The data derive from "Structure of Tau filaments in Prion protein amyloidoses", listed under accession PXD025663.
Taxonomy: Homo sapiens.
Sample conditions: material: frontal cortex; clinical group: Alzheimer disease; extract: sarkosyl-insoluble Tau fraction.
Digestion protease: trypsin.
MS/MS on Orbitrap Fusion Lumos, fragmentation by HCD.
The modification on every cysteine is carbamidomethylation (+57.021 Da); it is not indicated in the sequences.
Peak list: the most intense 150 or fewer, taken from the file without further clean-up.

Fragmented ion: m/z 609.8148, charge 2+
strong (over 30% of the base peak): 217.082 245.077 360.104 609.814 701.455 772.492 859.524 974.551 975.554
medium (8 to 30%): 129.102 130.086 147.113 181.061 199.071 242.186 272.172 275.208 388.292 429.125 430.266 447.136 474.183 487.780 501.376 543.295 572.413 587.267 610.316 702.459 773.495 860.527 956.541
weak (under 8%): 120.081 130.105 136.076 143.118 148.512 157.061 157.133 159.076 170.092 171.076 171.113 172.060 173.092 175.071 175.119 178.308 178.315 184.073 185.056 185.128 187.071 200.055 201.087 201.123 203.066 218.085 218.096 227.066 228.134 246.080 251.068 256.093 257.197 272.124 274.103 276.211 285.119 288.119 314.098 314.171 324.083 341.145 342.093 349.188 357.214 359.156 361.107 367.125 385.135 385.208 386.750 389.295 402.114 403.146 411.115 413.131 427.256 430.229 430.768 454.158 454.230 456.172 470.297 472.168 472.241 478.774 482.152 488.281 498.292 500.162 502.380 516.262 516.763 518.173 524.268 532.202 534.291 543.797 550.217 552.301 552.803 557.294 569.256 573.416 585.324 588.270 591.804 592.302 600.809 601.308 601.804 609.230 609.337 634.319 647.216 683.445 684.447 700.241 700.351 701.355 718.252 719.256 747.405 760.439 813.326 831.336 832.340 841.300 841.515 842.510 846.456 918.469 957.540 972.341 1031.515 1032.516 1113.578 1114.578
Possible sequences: {"DEDSAEALLKK": "very strong, 99%"}
Modified residues: none
Formula: C51H87N13O21
Error: +0.9 ppm
Backbone bonds with an ion: 10 of 10
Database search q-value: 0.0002
Neutral mass: 1217.615 Da
Labelled peaks: y1-H2O at 129.102, y1-NH3 at 130.086, y1-H2O isotope at 130.105, y1 at 147.113, internal-AL-CO at 157.133, internal-SA at 159.076, internal-AE-CO at 173.092, internal-DS-CO at 175.071, internal-DS-H2O at 185.056, internal-AL at 185.128, internal-AE at 201.087, internal-DS at 203.066, a2 at 217.082, a2 isotope at 218.085, b2-H2O at 227.066, internal-LK at 242.186, b2 at 245.077, b2 isotope at 246.080, internal-DSA-H2O at 256.093, y2-H2O at 257.197, internal-AEA at 272.124, internal-DSA at 274.103, y2 at 275.208, y2 isotope at 276.211, internal-SAE at 288.119, internal-EAL at 314.171, b3-H2O at 342.093, internal-SAEA at 359.156, b3 at 360.104, b3 isotope at 361.107, internal-AEAL at 385.208, y7++ at 386.750, y3 at 388.292, y3 isotope at 389.295, internal-EDSA at 403.146, internal-EALL at 427.256, b4-H2O at 429.125, y8++ at 430.266, y8++ isotope at 430.768, b4 at 447.136, y9-H2O++ at 478.774, y9++ at 487.780, y9++ isotope at 488.281, b5-H2O at 500.162, y4 at 501.376, y4 isotope at 502.380, b5 at 518.173, y10-H2O++ at 543.295, y10-H2O++ isotope at 543.797, y10++ at 552.301, y10++ isotope at 552.803, y5 at 572.413, y5 isotope at 573.416, prec-H2O++ at 600.809, prec-H2O++ isotope at 601.308, prec-H2O++ 2nd isotope at 601.804, prec++ at 609.814, prec++ isotope at 610.316, b6 at 647.216, y6-H2O at 683.445, y6-H2O isotope at 684.447, b7-H2O at 700.241, y6 at 701.455, y6 isotope at 702.459, b7 at 718.252, b7 isotope at 719.256, y7 at 772.492, y7 isotope at 773.495, b8-H2O at 813.326, b8 at 831.336, b8 isotope at 832.340, y8-H2O at 841.515, y8 at 859.524, y8 isotope at 860.527, y9-H2O at 956.541, y9-H2O isotope at 957.540, y9 at 974.551, y9 isotope at 975.554